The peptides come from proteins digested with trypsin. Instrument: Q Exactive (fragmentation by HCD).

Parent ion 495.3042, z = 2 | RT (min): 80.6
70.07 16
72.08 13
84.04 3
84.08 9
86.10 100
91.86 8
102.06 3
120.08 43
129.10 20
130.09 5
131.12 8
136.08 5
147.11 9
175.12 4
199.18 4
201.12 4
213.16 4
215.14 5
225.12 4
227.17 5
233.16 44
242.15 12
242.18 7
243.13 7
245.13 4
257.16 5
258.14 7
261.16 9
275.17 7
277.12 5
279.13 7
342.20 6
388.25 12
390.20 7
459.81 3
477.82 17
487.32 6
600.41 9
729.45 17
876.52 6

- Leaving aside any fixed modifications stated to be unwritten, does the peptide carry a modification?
  No, none to report.

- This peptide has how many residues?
  Number of residues: 8.

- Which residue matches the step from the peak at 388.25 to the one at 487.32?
  The interval measures 99.07 and matches valine (V), residue mass 99.07.

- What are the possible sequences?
  LFELVLQK
Match confidence: confident, 99%

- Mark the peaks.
  72.08 (imm. V), 84.04 (imm. E-H2O), 84.08 (imm. K-NH3), 86.10 (imm. L/I), 102.06 (imm. E), 120.08 (imm. F), 129.10 (y1-H2O), 130.09 (y1-NH3), 147.11 (y1), 213.16 (internal LV), 215.14 (internal EL-CO), 225.12 (internal EL-H2O), 233.16 (a2), 242.15 (internal LQ), 243.13 (internal EL), 257.16 (y2-H2O), 258.14 (y2-NH3), 261.16 (b2), 275.17 (y2), 277.12 (internal FE), 342.20 (internal ELV), 388.25 (y3), 390.20 (b3), 487.32 (y4), 600.41 (y5), 729.45 (y6), 876.52 (y7)